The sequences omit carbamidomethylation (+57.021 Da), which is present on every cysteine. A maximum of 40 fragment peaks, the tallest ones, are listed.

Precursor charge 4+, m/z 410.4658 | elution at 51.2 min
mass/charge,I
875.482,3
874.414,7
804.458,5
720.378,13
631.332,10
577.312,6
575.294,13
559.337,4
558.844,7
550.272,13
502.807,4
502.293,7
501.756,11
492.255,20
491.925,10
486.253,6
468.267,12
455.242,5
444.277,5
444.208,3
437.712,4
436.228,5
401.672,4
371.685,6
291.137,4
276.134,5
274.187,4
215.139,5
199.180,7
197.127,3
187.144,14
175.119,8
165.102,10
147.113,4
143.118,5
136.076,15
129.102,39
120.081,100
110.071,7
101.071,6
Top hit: FQTLFKN(deam)QYGHVR (prob. 80%); else FQTLFKNQ(deam)YGHVR (prob. 20%)
Measured neutral mass: 1637.834 Da
Peak identities, assuming the first: 101.07 = Imm-Q | 110.07 = Imm-H | 120.08 = Imm-F | 136.08 = Imm-Y | 175.12 = y1 | 187.14 = int(TL-CO) | 197.13 = int(TL-H2O) | 215.14 = int(TL) | 274.19 = y2 | 276.13 = b2 | 371.69 = y6-NH3++ | 437.71 = y7++ | 455.24 = y11+++ | 468.27 = y4 | 501.76 = y8++ | 575.29 = y9++ | 631.33 = y5 | 874.41 = y7

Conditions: Bead-beating lysis in 5% SDS, S-Trap digestion with trypsin, 1 µg peptides on 75 cm PepMap C18 nanoLC, 140 min gradient, Orbitrap Exploris 480 DDA top-15. Recorded for this sample: material: tempeh; extract: SDS lysate, S-Trap tryptic peptides. Enzymatic digestion was performed using trypsin. Precursors were fragmented using HCD; instrument: Orbitrap Exploris 480.